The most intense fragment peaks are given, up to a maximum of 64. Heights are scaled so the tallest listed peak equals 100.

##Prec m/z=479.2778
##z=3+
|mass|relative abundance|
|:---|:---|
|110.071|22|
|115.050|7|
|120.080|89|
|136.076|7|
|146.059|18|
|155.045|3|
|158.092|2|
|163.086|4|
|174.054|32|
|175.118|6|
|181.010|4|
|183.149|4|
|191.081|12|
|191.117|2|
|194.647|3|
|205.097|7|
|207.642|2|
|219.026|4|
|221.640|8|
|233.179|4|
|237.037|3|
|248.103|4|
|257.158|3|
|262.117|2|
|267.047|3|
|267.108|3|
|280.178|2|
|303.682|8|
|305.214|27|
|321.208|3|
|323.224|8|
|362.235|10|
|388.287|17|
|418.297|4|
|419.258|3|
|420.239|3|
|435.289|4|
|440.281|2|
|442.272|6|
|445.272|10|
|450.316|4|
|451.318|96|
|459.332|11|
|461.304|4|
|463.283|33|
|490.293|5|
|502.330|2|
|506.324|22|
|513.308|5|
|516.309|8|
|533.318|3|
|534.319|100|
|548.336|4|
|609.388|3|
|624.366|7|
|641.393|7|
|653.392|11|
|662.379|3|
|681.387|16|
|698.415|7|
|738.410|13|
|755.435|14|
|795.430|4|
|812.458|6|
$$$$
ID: (tmtpro)-GTAFGGW(kyn)K(tmtpro) (prob. 0.90)
Elemental formula: C54[13C]14H104N12[15N]4O17 | Monoisotopic mass: 1434.8116 Da | Matched intensity: 66% | Bond coverage: 7 of 7
Assignments:
451.318  y1
641.393  y2
698.415  y3
755.435  y4
362.235  b1
463.283  b2
534.319  b3
681.387  b4
738.410  b5
795.430  b6
624.366  y2-17
445.272  b2-18
516.309  b3-18
435.289  a2
506.324  a3
653.392  a4
115.050  int. GG
205.097  int. FG
248.103  int. GW(kyn)
262.117  int. FGG
120.080  F immonium
305.214  tag ion

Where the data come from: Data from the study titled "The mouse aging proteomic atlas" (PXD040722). Species: Mus musculus. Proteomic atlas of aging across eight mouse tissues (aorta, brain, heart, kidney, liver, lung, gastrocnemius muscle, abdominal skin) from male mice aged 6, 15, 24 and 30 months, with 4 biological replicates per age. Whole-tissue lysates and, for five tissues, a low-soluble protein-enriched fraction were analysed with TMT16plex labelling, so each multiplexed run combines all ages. Recorded for this sample: strain: C57BL/6J; genotype: wild type; mixed in run: ages 6, 15, 24 and 30 months. Proteins were cut into peptides with trypsin. What were the spectra measured on? Orbitrap Fusion Lumos.